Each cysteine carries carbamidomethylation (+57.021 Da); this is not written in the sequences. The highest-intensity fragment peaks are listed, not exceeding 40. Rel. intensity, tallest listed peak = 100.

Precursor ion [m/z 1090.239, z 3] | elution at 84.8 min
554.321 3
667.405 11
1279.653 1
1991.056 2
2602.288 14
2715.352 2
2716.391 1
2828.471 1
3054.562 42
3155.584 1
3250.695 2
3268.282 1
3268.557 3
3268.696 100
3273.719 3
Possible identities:
1. ITPELIPSPFAAQGDKDPIPQTSSTGFANLR | uncertain, 60%
Ion assignments:
2602.288 y25
2828.471 y27
3054.562 y29
554.321 b5
667.405 b6
1991.056 b19
3268.696 precursor

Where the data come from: The peptides result from digestion with trypsin. Tandem mass spectra were obtained on timsTOF HT.